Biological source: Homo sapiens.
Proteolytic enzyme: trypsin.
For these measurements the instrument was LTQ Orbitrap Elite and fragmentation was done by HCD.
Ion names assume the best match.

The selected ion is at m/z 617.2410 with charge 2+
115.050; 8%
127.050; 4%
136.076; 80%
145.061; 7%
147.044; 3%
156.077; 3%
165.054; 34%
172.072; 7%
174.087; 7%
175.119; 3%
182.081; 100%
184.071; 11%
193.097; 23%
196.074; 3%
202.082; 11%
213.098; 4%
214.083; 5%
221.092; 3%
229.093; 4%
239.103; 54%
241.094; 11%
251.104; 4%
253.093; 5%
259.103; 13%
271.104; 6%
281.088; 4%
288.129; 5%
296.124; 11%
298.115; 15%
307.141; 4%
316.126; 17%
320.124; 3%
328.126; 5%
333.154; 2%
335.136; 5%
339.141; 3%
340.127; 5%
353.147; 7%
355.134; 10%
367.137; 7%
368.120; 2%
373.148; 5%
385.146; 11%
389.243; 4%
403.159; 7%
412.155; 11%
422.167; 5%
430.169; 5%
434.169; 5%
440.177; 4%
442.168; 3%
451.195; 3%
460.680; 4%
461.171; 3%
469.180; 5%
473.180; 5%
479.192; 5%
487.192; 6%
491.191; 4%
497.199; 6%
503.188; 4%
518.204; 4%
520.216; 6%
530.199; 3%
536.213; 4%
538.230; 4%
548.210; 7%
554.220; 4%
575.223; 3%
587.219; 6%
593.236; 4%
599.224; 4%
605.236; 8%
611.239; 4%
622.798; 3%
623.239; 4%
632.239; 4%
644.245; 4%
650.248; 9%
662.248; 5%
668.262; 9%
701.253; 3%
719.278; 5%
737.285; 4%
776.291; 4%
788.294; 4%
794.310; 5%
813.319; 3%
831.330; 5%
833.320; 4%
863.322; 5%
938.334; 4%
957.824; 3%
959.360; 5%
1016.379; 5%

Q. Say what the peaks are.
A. 115.050 -> b2; 127.050 -> internal GS-H2O; 136.076 -> immonium Y; 145.061 -> internal GS; 172.072 -> internal GGG; 174.087 -> a3; 182.081 -> y1; 184.071 -> b3-H2O; 202.082 -> b3; 221.092 -> y2-H2O; 229.093 -> internal GGGG; 239.103 -> y2; 241.094 -> b4-H2O; 251.104 -> internal SY; 259.103 -> b4; 288.129 -> a5; 296.124 -> y3; 298.115 -> b5-H2O; 316.126 -> b5; 335.136 -> y4-H2O; 353.147 -> y4; 385.146 -> b6-H2O; 403.159 -> b6; 422.167 -> y5-H2O; 440.177 -> y5; 479.192 -> y6-H2O; 497.199 -> y6; 536.213 -> y7-H2O; 548.210 -> b7-H2O; 554.220 -> y7; 593.236 -> y8-H2O; 605.236 -> b8-H2O; 611.239 -> y8; 623.239 -> b8; 650.248 -> y9-H2O; 662.248 -> b9-H2O; 668.262 -> y9; 719.278 -> b10-H2O; 737.285 -> b10; 776.291 -> b11-H2O; 794.310 -> b11; 813.319 -> y10-H2O; 831.330 -> y10; 863.322 -> b12-H2O

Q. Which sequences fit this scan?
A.
1. GGSGGSYGGGGSGGGY [almost certain]

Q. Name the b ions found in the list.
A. b2, b3, b4, b5, b6, b8, b10 and b11.

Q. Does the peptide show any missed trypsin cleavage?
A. Zero missed sites.

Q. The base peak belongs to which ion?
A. The peak at m/z 182.081 is assigned to y1, which represents the last residue (Y), charge 1+.